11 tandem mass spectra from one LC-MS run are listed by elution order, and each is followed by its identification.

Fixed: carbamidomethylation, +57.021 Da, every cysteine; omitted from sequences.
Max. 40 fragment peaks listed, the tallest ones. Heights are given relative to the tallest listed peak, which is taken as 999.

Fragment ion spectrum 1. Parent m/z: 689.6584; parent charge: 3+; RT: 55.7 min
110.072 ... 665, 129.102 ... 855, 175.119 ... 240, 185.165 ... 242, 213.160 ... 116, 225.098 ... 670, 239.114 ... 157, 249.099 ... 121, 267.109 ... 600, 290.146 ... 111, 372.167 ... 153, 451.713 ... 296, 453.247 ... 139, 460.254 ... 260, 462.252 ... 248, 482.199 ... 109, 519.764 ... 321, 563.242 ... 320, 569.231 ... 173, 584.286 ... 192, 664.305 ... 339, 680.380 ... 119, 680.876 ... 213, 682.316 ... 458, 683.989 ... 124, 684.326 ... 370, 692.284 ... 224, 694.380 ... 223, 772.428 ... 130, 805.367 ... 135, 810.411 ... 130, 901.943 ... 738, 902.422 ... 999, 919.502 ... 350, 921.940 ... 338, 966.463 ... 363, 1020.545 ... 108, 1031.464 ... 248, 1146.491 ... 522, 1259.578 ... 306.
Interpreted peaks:
* 175.119 = y1
* 919.502 = y8
* 460.254 = y8++
* 1020.545 = y9
* 921.940 = y15++
* 225.098 = b2
* 372.167 = b3
* 683.989 = p-NH3+++
* 110.072 = imm H
Peptide: SHFECEKETPQSLAFTR (0.90)
Formula: C89H135N25O30S
Error: +0.3 ppm
Precursor neutral mass: 2065.953 Da

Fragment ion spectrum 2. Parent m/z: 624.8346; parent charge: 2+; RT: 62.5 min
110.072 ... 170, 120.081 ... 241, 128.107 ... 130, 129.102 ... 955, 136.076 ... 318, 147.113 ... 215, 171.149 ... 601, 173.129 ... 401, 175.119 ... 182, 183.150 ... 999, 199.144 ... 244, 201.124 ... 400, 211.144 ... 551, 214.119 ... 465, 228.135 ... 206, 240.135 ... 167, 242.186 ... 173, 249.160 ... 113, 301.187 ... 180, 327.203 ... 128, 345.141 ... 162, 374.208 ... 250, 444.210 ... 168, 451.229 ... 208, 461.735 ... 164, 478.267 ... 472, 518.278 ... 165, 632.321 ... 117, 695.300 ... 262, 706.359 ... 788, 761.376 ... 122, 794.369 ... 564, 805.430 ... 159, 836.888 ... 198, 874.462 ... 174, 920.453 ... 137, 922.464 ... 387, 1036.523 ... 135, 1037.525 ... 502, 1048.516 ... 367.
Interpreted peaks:
* 175.119 = y1
* 451.229 = y3
* 695.300 = y5
* 794.369 = y6
* 922.464 = y7
* 461.735 = y7++
* 518.278 = y8++
* 214.119 = b3
* 327.203 = b4
* 120.081 = imm F
Peptide: GGVLKVEDFER (0.99)
Formula: C55H89N15O18
Error: +2.9 ppm
Precursor neutral mass: 1247.655 Da
Probably mixed in: VTGADVPMPYAK (2+, m/z 624.82): y1 147.113, b2 201.124, b5 444.210, y4 478.267, y6 706.359, y7 805.430, y8 920.453, y10 1048.516

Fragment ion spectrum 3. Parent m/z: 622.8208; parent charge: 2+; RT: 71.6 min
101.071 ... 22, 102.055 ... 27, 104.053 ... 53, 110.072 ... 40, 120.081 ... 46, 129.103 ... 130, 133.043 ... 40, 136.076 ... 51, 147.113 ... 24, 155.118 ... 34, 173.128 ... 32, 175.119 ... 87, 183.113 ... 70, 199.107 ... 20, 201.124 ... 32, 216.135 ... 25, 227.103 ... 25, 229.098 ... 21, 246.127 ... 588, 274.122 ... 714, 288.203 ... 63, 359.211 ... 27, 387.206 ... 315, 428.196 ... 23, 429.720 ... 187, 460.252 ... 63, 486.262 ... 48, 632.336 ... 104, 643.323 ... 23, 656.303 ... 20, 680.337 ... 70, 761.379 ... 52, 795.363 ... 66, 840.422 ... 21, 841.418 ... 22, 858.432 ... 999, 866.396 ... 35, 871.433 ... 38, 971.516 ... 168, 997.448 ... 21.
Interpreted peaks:
* 175.119 = y1
* 288.203 = y2
* 632.336 = y6
* 761.379 = y7
* 858.432 = y8
* 429.720 = y8++
* 971.516 = y9
* 486.262 = y9++
* 274.122 = b2
* 387.206 = b3
* 840.422 = y8-H2O
* 133.043 = a1
* 246.127 = a2
* 359.211 = a3
* 199.107 = int PE-CO
* 227.103 = int PE
* 102.055 = imm E
Peptide: CLLPEGASELR (0.99)
Formula: C52H89N15O18S
Error: +3.2 ppm
Precursor neutral mass: 1243.627 Da

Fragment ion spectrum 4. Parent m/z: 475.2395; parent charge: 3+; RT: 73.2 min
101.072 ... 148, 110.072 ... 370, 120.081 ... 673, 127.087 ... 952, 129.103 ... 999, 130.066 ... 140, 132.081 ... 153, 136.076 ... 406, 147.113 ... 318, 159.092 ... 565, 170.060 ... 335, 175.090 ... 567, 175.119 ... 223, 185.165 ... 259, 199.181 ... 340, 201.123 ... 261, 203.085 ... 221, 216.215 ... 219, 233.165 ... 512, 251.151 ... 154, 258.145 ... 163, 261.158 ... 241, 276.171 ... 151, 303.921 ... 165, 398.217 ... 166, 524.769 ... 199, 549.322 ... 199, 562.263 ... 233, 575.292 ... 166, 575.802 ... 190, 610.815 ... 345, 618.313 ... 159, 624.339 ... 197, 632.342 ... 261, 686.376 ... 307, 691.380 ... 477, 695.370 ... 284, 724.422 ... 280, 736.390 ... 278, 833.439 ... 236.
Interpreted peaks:
* 147.113 = y1
* 261.158 = y2
* 562.263 = y4
* 251.151 = b2
* 398.217 = b3
* 129.103 = y1-H2O
* 110.072 = imm H
* 120.081 = imm F
* 136.076 = imm Y
* 159.092 = imm W
Peptide: HIFYSTIDWNK (0.85) or something unlisted (0.15)
Formula: C68H94N16O18
Error: +2.4 ppm
Precursor neutral mass: 1422.697 Da

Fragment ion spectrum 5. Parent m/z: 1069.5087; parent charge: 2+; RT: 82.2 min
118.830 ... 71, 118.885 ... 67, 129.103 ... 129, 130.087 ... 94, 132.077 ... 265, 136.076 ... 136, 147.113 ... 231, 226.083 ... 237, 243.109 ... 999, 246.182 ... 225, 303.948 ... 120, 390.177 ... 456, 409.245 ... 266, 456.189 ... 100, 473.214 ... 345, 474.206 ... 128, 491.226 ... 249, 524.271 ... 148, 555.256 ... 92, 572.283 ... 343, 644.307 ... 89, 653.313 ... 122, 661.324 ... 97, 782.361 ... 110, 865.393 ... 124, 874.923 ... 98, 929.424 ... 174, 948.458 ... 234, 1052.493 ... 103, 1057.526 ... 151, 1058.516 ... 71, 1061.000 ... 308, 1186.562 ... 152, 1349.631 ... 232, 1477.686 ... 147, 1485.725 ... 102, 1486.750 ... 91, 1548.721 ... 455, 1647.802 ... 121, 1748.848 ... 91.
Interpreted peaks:
* 147.113 = y1
* 246.182 = y2
* 409.245 = y3
* 524.271 = y4
* 653.313 = y5
* 782.361 = y6
* 929.424 = y7
* 1057.526 = y8
* 1186.562 = y9
* 1349.631 = y10
* 1477.686 = y11
* 1548.721 = y12
* 1647.802 = y13
* 1748.848 = y14
* 874.923 = y14++
* 948.458 = y15++
* 243.109 = b2
* 390.177 = b3
* 491.226 = b4
* 661.324 = b6
* 865.393 = b14++
* 129.103 = y1-H2O
* 130.087 = y1-NH3
* 226.083 = b2-NH3
* 473.214 = b4-H2O
* 572.283 = b5-H2O
* 644.307 = b6-NH3
* 1061.000 = p-NH3++
* 136.076 = imm Y
Peptide: NQFTVAQYEKFEEDYVK (0.99)
Formula: C98H140N22O32
Error: +1.1 ppm
Precursor neutral mass: 2137.003 Da

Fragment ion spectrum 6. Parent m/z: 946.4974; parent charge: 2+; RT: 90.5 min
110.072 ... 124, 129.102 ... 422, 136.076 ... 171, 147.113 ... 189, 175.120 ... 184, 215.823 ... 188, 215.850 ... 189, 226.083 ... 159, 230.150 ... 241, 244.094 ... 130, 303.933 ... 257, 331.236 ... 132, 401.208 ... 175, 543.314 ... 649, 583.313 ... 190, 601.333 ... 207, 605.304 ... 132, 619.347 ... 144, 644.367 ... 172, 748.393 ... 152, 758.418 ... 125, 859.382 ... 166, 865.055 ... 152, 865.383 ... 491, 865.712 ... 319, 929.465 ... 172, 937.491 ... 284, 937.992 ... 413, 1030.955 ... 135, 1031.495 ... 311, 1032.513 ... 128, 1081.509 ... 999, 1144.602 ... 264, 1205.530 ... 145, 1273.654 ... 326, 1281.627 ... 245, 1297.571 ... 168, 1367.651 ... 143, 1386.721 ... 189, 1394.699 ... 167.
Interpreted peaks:
* 147.113 = y1
* 331.236 = y3
* 543.314 = y5
* 644.367 = y6
* 1144.602 = y10
* 1273.654 = y11
* 1386.721 = y12
* 619.347 = b5
* 748.393 = b6
* 129.102 = y1-H2O
* 601.333 = b5-H2O
* 937.491 = p-H2O++
* 937.992 = p-NH3++
Peptide: EFTKLEICNLTPDALK (0.90)
Formula: C84H138N20O27S
Error: +2.2 ppm
Precursor neutral mass: 1890.980 Da

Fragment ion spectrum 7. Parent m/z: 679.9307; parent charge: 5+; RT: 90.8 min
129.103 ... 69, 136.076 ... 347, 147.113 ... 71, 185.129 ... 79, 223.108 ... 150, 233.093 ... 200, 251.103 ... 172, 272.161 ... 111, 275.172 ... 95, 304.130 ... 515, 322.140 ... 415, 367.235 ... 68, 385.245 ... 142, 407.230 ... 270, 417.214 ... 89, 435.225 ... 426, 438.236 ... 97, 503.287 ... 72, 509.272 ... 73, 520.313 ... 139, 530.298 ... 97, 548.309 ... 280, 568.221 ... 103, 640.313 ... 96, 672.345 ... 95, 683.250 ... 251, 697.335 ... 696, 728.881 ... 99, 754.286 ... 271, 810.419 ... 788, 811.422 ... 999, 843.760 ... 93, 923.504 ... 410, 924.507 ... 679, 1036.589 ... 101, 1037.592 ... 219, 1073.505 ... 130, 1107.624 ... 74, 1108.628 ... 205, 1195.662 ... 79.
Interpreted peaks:
* 147.113 = y1
* 568.221 = y4
* 683.250 = y5
* 754.286 = y6
* 672.345 = b12++
* 728.881 = b13++
* 843.760 = b22+++
* 129.103 = y1-H2O
* 136.076 = imm Y
Peptide: SLHTLFGDKLCAIPNLRENYGELADCCTK (0.90)
Formula: C145H231N41O47S3
Error: +1.9 ppm
Precursor neutral mass: 3394.617 Da
Probably mixed in: YSALIIGMAYGAK (2+, m/z 679.37): b2 251.103, y3 275.172, b3 322.140, b4 435.225, y4 438.236, y5 509.272, b5 548.309, y6 640.313, y7 697.335, y8 810.419, y9 923.504, y10 1036.589, y11 1107.624

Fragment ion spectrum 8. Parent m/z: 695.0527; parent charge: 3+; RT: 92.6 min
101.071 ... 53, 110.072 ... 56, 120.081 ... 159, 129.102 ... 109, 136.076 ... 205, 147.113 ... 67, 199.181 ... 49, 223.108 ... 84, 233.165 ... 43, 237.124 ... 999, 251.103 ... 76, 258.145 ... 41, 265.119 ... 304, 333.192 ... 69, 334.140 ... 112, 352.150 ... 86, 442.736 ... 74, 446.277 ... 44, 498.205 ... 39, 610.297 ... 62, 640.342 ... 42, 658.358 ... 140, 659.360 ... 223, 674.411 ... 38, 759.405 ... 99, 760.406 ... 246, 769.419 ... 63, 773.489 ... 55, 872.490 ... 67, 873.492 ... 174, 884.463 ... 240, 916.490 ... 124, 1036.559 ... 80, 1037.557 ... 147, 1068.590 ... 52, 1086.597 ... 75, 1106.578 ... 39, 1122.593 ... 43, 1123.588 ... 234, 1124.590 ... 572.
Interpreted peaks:
* 147.113 = y1
* 640.342 = y5
* 884.463 = y7
* 442.736 = y7++
* 1068.590 = y9
* 769.419 = b7
* 916.490 = b8
* 1086.597 = b10
* 129.102 = y1-H2O
* 258.145 = y2-NH3
* 101.071 = imm Q
* 110.072 = imm H
* 120.081 = imm F
Peptide: KLQVNGEFVALPFHLDQK (0.90)
Formula: C97H151N25O26
Error: +4.8 ppm
Precursor neutral mass: 2082.136 Da
Probably mixed in: TYSYLTPDLWK (2+, m/z 693.85): b2 265.119, y2 333.192, b3 352.150, y3 446.277, y5 658.358, y6 759.405, y7 872.490

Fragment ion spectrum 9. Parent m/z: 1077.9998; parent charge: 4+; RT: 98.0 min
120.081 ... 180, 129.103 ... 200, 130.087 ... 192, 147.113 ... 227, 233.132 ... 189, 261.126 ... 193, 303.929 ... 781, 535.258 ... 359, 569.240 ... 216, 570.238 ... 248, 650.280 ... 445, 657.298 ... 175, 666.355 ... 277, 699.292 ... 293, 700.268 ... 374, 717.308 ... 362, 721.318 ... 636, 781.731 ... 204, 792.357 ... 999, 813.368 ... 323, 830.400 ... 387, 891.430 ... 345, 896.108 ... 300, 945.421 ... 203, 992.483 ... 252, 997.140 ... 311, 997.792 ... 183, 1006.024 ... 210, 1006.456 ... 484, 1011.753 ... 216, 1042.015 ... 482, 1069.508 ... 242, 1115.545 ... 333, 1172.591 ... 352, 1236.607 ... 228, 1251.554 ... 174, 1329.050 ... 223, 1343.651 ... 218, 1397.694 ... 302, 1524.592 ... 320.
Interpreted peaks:
* 147.113 = y1
* 535.258 = y4
* 650.280 = y5
* 721.318 = y6
* 792.357 = y7
* 891.430 = y8
* 1006.456 = y9
* 1524.592 = y13
* 261.126 = b2
* 992.483 = b16++
* 1042.015 = b17++
* 1115.545 = b18++
* 781.731 = b19+++
* 1236.607 = b20++
* 1343.651 = b22++
* 896.108 = b22+++
* 129.103 = y1-H2O
* 130.087 = y1-NH3
* 233.132 = a2
* 120.081 = imm F
Peptide: M[Oxidation]IKPFFHSLCDKYSNVVFLEVDVDDCQDVAADCEVK (0.90)
Formula: C188H286N46O62S4
Error: +4.1 ppm
Precursor neutral mass: 4307.970 Da

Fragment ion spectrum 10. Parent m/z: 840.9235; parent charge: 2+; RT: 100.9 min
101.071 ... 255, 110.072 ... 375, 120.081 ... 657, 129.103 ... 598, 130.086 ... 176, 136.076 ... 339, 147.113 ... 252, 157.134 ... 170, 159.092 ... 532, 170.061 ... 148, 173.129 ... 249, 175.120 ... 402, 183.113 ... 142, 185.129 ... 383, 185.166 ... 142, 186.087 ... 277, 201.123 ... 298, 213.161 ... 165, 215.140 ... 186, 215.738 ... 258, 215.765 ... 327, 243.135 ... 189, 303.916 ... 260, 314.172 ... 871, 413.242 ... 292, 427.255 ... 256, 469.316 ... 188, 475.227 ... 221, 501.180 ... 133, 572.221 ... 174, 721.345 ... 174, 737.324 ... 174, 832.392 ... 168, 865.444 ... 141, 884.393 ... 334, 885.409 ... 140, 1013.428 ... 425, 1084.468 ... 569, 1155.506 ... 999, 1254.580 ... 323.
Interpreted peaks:
* 175.120 = y1
* 475.227 = y4
* 737.324 = y6
* 884.393 = y7
* 1013.428 = y8
* 1084.468 = y9
* 1155.506 = y10
* 1254.580 = y11
* 185.129 = b2
* 314.172 = b3
* 427.255 = b4
* 157.134 = a2
* 185.166 = int LV-CO
* 186.087 = int QG
* 213.161 = int LV
* 215.140 = int EL-CO
* 243.135 = int EL
* 413.242 = int AELV
* 101.071 = imm Q
* 120.081 = imm F
Peptide: IAELVAAEFFDQGDR (0.90)
Formula: C75H113N19O25
Error: +10.1 ppm
Precursor neutral mass: 1679.832 Da

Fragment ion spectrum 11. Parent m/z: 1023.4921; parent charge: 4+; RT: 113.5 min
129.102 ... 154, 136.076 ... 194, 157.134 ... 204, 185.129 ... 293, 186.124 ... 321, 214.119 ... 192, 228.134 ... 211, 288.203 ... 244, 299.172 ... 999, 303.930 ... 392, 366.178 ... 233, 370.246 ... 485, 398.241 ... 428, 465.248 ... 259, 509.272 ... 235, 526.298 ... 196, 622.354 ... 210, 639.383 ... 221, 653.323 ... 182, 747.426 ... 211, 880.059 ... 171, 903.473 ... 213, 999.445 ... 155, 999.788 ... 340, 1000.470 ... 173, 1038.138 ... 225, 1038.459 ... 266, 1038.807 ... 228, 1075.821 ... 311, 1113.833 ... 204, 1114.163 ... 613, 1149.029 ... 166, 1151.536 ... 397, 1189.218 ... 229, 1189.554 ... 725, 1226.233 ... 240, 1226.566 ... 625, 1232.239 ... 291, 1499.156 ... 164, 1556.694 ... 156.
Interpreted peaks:
* 653.323 = y7
* 903.473 = y9
* 1149.029 = y21++
* 999.445 = y28+++
* 1113.833 = y31+++
* 1151.536 = y32+++
* 1189.218 = y33+++
* 185.129 = b2
* 299.172 = b3
* 398.241 = b4
* 526.298 = b5
* 639.383 = b6
* 129.102 = y1-H2O
* 509.272 = b5-NH3
* 622.354 = b6-NH3
* 157.134 = a2
* 370.246 = a4
* 136.076 = imm Y
* 999.788 = y28+++ iso1
* 1114.163 = y31+++ iso1
* 1189.554 = y33+++ iso1
Peptide: LANVQLLDIDGGFVHSDGAISCHDMFDFLHLTGGGYAK (0.90)
Formula: C182H272N48O56S2
Error: +1.0 ppm
Precursor neutral mass: 4089.939 Da

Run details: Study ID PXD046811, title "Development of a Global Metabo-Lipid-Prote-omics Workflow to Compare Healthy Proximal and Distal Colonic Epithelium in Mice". Sample origin: Mus musculus. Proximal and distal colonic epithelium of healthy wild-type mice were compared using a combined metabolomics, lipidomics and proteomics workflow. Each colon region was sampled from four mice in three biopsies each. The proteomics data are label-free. Recorded for this sample: genotype: wild type; health: healthy. enzyme=trypsin. Instrument: Q Exactive HF-X (fragmentation by HCD).